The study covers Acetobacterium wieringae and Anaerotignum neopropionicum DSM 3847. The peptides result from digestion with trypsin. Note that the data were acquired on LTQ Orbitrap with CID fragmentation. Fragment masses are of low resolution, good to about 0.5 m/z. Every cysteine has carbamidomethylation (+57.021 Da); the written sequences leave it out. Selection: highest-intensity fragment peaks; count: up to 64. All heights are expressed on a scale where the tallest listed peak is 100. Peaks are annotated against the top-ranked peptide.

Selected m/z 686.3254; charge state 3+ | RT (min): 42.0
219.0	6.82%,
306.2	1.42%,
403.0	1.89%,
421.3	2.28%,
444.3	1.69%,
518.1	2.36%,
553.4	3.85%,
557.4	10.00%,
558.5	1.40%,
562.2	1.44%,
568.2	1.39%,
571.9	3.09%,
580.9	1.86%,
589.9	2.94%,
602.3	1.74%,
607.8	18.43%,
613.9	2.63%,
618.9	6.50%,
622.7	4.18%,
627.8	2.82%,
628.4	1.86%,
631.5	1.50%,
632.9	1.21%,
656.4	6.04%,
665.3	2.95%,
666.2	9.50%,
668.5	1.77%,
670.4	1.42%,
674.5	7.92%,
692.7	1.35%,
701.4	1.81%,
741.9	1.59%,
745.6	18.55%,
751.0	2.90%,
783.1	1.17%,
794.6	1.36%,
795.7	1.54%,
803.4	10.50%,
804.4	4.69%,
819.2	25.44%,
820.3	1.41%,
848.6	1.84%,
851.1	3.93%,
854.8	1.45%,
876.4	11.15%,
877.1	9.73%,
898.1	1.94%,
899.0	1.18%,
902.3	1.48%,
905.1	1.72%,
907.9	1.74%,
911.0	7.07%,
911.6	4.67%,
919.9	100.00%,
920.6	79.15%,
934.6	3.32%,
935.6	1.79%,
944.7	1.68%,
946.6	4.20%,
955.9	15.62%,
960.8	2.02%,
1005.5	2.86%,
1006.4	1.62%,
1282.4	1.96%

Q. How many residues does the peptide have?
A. It has 18 residues.

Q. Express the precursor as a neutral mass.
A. 2055.954 Da, which is the difference m/z − 1.00728 multiplied by 3.

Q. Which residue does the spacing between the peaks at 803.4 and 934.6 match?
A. Between the peaks lies a gap of 131.2, matching methionine (M), for which the residue mass is 131.0.

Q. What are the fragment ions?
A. 919.9 (y16^2), 819.2 (y14^2), 745.6 (y13^2), 607.8 (y16-H2O^3), 955.9 (b17^2 or y17^2), 876.4 (y15^2), 803.4 (y7), 557.4 (y5), 666.2 (b6-NH3), 911.0 (y16-H2O^2), 219.0 (b2), 618.9 (b11-H2O^2), 656.4 (y6), 804.4 (y7 13C), 946.6 (y17-H2O^2), 622.7 (y11^2), 553.4 (b10-H2O^2), 934.6 (y8), 571.9 (y10^2), 665.3 (b6-H2O), 751.0 (b13^2), 1005.5 (y9), 627.8 (b11^2), 421.3 (b4), 935.6 (y8 13C), 1006.4 (y9 13C), 558.5 (y5 13C)

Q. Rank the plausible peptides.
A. FASDFDMTHAMFVPEIAK - secure, 99%

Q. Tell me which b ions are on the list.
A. b2, b4, b11 and b13.

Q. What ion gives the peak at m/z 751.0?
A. Ion b13^2 is the peak at m/z 751.0: the first 13 residues (FASDFDMTHAMFV), charge 2+.

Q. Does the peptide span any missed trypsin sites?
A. None were missed.

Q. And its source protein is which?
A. Molybdopterin-dependent oxidoreductase (FXB42_01835, A0A5D0WW32, Acetobacterium wieringae), residues 172 to 189 (other genes whose proteins hold it: 1).